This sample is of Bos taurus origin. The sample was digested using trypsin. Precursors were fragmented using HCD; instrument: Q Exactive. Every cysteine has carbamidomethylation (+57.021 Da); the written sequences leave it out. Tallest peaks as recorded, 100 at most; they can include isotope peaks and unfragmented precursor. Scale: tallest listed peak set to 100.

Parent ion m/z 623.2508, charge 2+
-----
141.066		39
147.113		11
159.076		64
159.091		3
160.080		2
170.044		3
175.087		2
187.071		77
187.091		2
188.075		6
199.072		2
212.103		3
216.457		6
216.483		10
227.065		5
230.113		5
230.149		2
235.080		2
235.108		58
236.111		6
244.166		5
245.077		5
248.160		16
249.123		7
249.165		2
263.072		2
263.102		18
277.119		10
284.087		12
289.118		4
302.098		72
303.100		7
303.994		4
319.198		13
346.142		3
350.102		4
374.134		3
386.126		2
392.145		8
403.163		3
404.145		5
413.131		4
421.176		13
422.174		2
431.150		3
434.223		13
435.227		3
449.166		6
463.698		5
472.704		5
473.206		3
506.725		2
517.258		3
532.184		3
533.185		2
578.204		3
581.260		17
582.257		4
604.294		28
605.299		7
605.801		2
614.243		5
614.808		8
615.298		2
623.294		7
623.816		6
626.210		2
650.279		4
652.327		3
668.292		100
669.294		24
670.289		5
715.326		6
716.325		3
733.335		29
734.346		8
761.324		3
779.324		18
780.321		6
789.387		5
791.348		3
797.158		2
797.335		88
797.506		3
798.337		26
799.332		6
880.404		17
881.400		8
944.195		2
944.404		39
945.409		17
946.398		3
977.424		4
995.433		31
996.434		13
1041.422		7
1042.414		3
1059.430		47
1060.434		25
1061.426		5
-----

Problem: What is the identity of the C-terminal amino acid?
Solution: Lysine, K.

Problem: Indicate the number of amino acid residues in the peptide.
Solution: Peptide length = 11 residues.

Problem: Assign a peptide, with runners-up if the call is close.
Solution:
  GEDFESM[Oxidation]DATK	99%

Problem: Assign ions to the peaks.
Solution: 147.113 is y1, 248.160 is y2, 319.198 is y3, 434.223 is y4, 581.260 is y5, 668.292 is y6, 797.335 is y7, 944.404 is y8, 472.704 is y8(2+), 1059.430 is y9, 187.071 is b2, 302.098 is b3, 449.166 is b4, 578.204 is b5, 230.149 is y2-H2O, 517.258 is y5-CH4SO, 604.294 is y6-CH4SO, 650.279 is y6-H2O, 733.335 is y7-CH4SO, 779.324 is y7-H2O, 880.404 is y8-CH4SO, 463.698 is y8-H2O(2+), 995.433 is y9-CH4SO, 1041.422 is y9-H2O, 284.087 is b3-H2O, 159.076 is a2, 614.243 is prec-H2O(2+), 227.065 is internal ED-H2O, 235.108 is internal DF-CO, 245.077 is internal ED, 249.123 is internal FE-CO, 263.072 is internal M[Oxidation]D, 263.102 is internal DF, 277.119 is internal FE, 350.102 is internal SM[Oxidation]D, 374.134 is internal EDF-H2O, 392.145 is internal EDF, 160.080 is a2 isotope, 188.075 is b2 isotope, 236.111 is internal DF-CO isotope, 249.165 is y2 isotope, 303.100 is b3 isotope, 435.227 is y4 isotope, 473.206 is y8(2+) isotope, 605.299 is y6-CH4SO isotope, 669.294 is y6 isotope, 780.321 is y7-H2O isotope, 798.337 is y7 isotope, 881.400 is y8-CH4SO isotope, 945.409 is y8 isotope, 996.434 is y9-CH4SO isotope, 1060.434 is y9 isotope

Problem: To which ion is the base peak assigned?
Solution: mz=668.292; ion=y6; description=the last 6 residues (SMDATK), charge 1+

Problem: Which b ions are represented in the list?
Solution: b2, b3, b4 and b5.

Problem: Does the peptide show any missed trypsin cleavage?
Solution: Zero.